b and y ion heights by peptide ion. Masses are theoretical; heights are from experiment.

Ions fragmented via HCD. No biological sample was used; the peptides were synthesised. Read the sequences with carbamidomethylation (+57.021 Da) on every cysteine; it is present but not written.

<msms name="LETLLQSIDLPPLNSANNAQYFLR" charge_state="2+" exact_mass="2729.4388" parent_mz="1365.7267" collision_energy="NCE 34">
<mass>175.119 243.134 288.203 344.182 435.271 457.266 570.350 598.335 698.408 726.393 754.386 785.440 797.430 802.913 911.473 1025.516 1096.553 1183.585 1297.628 1410.712 1507.765 1604.818 1717.902 1832.929 1946.013</mass>
<relInt>11 8 3 15 4 11 7 2 3 2 2 3 4 14 3 4 3 7 8 4 11 100 15 11 4</relInt>
<label>"y1" "b2" "y2" "b3" "y3" "b4" "b5" "y4" "b6" "y5" "y13^2" "b7" "y6" "y14^2" "y7" "y8" "y9" "y10" "y11" "y12" "y13" "y14" "y15" "y16" "y17"</label>
</msms>

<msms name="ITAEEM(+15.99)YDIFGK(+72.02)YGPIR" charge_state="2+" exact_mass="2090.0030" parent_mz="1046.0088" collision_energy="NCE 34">
<mass>175.119 215.139 288.203 442.277 605.341 862.478 1009.547</mass>
<relInt>100 33 23 32 22 46 53</relInt>
<label>"y1" "b2" "y2" "y4" "y5" "y7" "y8"</label>
</msms>

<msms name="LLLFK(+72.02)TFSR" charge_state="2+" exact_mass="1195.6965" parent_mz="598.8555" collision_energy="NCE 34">
<mass>175.119 227.175 262.151 409.219 429.229 510.267 710.383 857.452 970.536 1083.620</mass>
<relInt>62 72 5 11 31 33 60 73 100 11</relInt>
<label>"y1" "b2" "y2" "y3" "y6^2" "y4" "y5" "y6" "y7" "y8"</label>
</msms>

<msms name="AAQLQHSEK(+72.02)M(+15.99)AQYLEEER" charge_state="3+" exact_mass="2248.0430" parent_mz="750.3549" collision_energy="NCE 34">
<mass>136.074 143.081 175.119 271.140 304.162 384.224 433.204 433.212 533.270 562.247 606.788 642.306 649.342 675.331 838.394 865.416 966.453 1037.490 1065.532 1184.525 1212.568 1283.605</mass>
<relInt>17 14 44 21 29 7 20 20 19 40 10 8 10 60 100 31 45 58 22 8 7 5</relInt>
<label>"imm Y" "b2" "y1" "b3" "y2" "b4" "y3" "b8^2" "b9^2" "y4" "b10^2" "b11^2" "b6" "y5" "y6" "b8" "y7" "y8" "b9" "y9" "b10" "b11"</label>
</msms>